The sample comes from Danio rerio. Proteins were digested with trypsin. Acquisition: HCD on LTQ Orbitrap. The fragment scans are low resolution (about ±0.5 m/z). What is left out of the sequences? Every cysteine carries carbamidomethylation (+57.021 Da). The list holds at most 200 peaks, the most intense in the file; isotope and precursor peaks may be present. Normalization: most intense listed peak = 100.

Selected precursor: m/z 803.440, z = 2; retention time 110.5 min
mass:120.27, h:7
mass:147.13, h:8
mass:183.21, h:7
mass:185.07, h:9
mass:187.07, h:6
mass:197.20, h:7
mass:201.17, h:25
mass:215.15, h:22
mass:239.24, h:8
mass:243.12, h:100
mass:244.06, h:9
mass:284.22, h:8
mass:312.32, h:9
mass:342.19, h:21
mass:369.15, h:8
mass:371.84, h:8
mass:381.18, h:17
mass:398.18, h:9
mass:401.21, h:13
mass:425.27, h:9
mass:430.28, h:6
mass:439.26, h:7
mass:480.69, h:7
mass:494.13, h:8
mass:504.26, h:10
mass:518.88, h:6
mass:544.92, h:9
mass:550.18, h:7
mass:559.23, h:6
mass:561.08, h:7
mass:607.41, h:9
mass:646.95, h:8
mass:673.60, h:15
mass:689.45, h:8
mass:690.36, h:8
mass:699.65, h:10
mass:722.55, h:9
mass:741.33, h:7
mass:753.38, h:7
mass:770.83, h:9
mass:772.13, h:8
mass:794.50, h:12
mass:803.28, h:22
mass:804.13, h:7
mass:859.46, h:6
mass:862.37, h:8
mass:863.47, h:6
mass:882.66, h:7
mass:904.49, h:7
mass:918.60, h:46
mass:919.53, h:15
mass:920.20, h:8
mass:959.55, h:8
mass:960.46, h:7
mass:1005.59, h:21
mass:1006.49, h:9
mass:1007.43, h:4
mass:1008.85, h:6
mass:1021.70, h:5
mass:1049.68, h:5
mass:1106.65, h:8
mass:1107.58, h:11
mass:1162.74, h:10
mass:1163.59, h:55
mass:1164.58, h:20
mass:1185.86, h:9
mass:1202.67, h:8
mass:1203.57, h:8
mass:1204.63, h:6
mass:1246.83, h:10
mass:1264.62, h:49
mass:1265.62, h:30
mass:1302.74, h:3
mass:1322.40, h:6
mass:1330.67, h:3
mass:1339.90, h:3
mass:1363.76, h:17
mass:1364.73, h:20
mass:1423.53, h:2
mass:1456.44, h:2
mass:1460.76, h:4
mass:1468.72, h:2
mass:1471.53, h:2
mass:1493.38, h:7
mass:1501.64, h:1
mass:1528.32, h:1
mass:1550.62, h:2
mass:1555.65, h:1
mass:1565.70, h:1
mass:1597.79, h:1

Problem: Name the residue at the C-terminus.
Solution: Lysine, i.e. K.

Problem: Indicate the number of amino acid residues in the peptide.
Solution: Residues: 15.

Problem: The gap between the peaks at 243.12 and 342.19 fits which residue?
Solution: Spacing 99.07 -> valine (V), residue mass 99.07.

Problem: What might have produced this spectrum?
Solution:
1. IEVTGTSPVDLLSFK (99%)

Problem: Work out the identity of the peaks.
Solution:
ion	m/z
b2	243.12
y11	1163.59
y12	1264.62
y8	918.60
y12 M+1	1265.62
a2	215.15
y9	1005.59
b3	342.19
y11 M+1	1164.58
y3	381.18
y13	1363.76
y13-H2O²⁺	673.60
y8 M+1	919.53
prec-H2O²⁺	794.50
y9 M+1	1006.49
y5	607.41
b4-H2O	425.27
y10-H2O²⁺	544.92
y6	722.55
y1	147.13
y10	1106.65

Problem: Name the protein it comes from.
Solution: Apolipoprotein Bb, tandem duplicate 1 isoform X1 (apobb.1, A0A8M2B7H0), residues 1331 to 1345.

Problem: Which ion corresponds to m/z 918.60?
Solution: m/z 918.60 is due to y8, that is, the last 8 residues (PVDLLSFK), charge 1+.

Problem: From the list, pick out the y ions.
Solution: y1, y3, y5, y6, y8, y9, y10, y11, y12 and y13.

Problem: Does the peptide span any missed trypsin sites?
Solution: Zero missed sites.